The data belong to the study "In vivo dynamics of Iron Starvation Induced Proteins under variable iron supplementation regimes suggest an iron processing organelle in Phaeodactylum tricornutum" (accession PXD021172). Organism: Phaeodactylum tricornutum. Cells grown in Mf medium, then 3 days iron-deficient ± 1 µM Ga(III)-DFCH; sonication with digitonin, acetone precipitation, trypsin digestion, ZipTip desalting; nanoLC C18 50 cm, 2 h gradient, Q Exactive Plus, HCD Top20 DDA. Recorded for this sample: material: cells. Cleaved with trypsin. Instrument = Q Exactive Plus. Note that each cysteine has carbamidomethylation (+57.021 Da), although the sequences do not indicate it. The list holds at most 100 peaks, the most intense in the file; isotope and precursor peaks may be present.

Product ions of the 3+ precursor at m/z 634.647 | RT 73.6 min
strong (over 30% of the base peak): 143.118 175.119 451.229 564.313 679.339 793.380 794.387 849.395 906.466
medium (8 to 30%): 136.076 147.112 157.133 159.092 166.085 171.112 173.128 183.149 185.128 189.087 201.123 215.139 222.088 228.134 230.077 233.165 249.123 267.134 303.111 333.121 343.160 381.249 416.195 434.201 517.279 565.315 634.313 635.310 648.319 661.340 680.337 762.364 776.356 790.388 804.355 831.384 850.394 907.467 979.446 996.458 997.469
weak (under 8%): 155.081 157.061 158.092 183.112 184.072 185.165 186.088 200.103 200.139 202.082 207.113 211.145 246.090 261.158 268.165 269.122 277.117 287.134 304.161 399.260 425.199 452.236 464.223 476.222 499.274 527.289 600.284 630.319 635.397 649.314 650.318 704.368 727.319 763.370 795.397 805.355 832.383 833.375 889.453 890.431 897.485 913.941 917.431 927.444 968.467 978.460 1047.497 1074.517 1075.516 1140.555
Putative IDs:
1) KGMSIMNSFINDIFER [99%]
Mods: none
Molecular formula: C83H132N22O25S2
Calculated monoisotopic mass: 1900.9175 Da
Bonds covered: 11 of 15
Protein: Histone H2B (PTTT1_LOCUS53514, A0A8J9X8R4)
Location: 49-64
Precursor neutral mass: 1900.919 Da
Matched peaks:
158.092 → y1-NH3
173.128 → internal-SI-CO
175.119 → y1
183.112 → internal-SI-H2O
184.072 → internal-NS-H2O
200.139 → internal-IN-CO
201.123 → internal-SI
202.082 → internal-NS
228.134 → internal-IN
230.077 → internal-ND
233.165 → internal-FI-CO
246.090 → internal-MN
249.123 → internal-FE-CO
261.158 → internal-FI
277.117 → internal-FE
287.134 → y2-NH3
304.161 → y2
333.121 → internal-MNS
343.160 → internal-IND
416.195 → b8-H2O 2+
425.199 → b8 2+
434.201 → y3-NH3
451.229 → y3
452.236 → y3 M+1
517.279 → b5
564.313 → y4
565.315 → y4 M+1
648.319 → b6
679.339 → y5
680.337 → y5 M+1
762.364 → b7
763.370 → b7 M+1
776.356 → y6-NH3
793.380 → y6
794.387 → y6 M+1
795.397 → y6 M+2
831.384 → b8-H2O
832.383 → b8-H2O M+1
849.395 → b8
850.394 → b8 M+1
906.466 → y7
907.467 → y7 M+1
968.467 → a9
996.458 → b9
997.469 → b9 M+1
1140.555 → y9